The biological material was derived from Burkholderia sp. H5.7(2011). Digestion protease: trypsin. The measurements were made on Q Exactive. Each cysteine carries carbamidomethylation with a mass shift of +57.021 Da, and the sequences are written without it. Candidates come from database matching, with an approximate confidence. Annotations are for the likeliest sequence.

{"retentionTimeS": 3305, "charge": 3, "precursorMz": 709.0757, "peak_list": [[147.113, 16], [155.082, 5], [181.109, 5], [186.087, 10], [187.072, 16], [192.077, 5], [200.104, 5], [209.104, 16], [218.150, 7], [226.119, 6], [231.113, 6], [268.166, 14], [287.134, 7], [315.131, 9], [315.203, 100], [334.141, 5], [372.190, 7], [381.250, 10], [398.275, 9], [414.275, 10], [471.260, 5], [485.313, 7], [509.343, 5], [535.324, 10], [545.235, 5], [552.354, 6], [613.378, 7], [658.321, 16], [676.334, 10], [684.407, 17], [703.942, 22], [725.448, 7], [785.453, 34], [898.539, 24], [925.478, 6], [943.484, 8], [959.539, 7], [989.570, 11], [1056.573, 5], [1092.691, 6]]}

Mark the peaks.
| m/z | ion |
|---|---|
| 147.113 | y1 |
| 155.082 | internal PG |
| 186.087 | b3 |
| 187.072 | internal GE |
| 200.104 | internal AQ |
| 218.150 | y2 |
| 268.166 | internal LPG |
| 287.134 | a4 |
| 315.131 | b4 |
| 315.203 | y3 |
| 334.141 | internal GEF |
| 372.190 | internal TAQA |
| 381.250 | internal LPGL |
| 398.275 | internal LLK(+43.01) |
| 414.275 | y4 |
| 485.313 | y5 |
| 535.324 | y10 2+ |
| 545.235 | b6-H2O |
| 552.354 | internal PGLLK(+43.01) |
| 613.378 | y6 |
| 658.321 | b7-H2O |
| 676.334 | b7 |
| 684.407 | y7 |
| 725.448 | y14 2+ |
| 785.453 | y8 |
| 898.539 | y9 |
| 925.478 | b10-H2O |
| 943.484 | b10 |
| 1056.573 | b11 |

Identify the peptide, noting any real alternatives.
GAGEFTLPGLLK(+43.01)ITAQAVPAK (90%)

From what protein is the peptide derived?
DNA-binding protein (BGV66_02630, A0A118VFC0, Burkholderia ubonensis), residues 89 to 109 (other genes whose proteins hold it: 1).

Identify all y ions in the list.
y1, y2, y3, y4, y5, y6, y7, y8, y9, y10 and y14.

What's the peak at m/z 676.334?
m/z 676.334 is labelled b7, which refers to the first 7 residues (GAGEFTL), charge 1+.